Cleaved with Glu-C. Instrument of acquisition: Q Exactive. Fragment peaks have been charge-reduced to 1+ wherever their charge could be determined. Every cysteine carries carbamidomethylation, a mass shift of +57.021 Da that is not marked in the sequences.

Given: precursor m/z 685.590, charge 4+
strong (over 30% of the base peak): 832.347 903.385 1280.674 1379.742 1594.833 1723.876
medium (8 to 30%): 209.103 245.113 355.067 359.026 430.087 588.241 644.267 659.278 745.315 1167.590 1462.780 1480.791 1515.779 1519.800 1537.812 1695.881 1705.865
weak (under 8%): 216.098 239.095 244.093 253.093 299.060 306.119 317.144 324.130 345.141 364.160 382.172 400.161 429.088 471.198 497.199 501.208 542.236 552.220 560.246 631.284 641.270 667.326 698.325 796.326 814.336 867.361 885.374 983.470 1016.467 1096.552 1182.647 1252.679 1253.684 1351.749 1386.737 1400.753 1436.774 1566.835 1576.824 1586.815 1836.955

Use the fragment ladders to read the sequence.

The precursor appears at m/z 685.590 with charge 4+; its neutral mass is 2738.331 Da.

y series from the C-terminal end, starting value H2O + H+ (19.018):
y2 245.113: +226.095 = perhaps E + P (order unknown)
y3 382.172: +137.059 = H
y4 497.199: +115.027 = D
y5 644.267: +147.068 = F
y6 745.315: +101.048 = T
y7 832.347: +87.032 = S
y8 903.385: +71.038 = A
y9 1016.467: +113.082 = L/I
How far from the last y ion to MH+? 1722.87 = unidentified residues

b-ion ladder, read starting at the N-terminus, from a single proton (1.007):
b2 209.103: +208.096 = perhaps A + H (order unknown)
b3 324.130: +115.027 = D
b4 471.198: +147.068 = F
b5 542.236: +71.038 = A
b? 698.325: +156.089 = perhaps R, or G + V (order unknown)
b? 983.470: +285.145 = perhaps E + R, or V + W (order unknown)
b? 1096.552: +113.082 = L/I
b? 1167.590: +71.038 = A
b? 1280.674: +113.084 = L/I
b? 1379.742: +99.068 = V
b? 1480.791: +101.049 = T
b? 1537.812: +57.021 = G
b? 1594.833: +57.021 = G
b? 1723.876: +129.043 = E
b? 1836.955: +113.079 = L/I

These singly charged ions give only part of the sequence: (208.096 Da)DFA(156.089 Da)(285.145 Da)LALVTGGELASTFDH(226.095 Da). Each L may be isoleucine.

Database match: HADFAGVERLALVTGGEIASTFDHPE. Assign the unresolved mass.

Gap 208.096 -> HA (208.096)
Gap 156.089 -> GV (156.090)
Gap 285.145 -> ER (285.144)
Gap 226.095 -> PE (226.095)
Calculated mass 2738.330 Da; observed 2738.331 Da.

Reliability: very high, 99%
Peaks accounted for: 1723.876: b17; 1280.674: b12; 1379.742: b13; 1594.833: b16; 903.385: y8; 832.347: y7; 1167.590: b11; 1480.791: b14; 1695.881: a17; 209.103: b2; 745.315: y6; 644.267: y5; 1519.800: b15-H2O; 1462.780: b14-H2O; 1537.812: b15; 1705.865: b17-H2O; 245.113: y2; 542.236: b5; 382.172: y3; 345.141: int. TGGE; 885.374: y8-H2O; 1016.467: y9; 324.130: b3; 497.199: y4; 1576.824: b16-H2O; 1836.955: b18; 1351.749: a13; 1253.684: a12 13C; 400.161: int. FDH; 1252.679: a12; 244.093: int. GGE; 471.198: b4; 216.098: int. TGG; 1096.552: b10; 501.208: int. TFDH; 814.336: y7-H2O; 364.160: y3-H2O; 1566.835: a16; 306.119: b3-H2O; 253.093: int. DH; 983.470: b9; 698.325: b7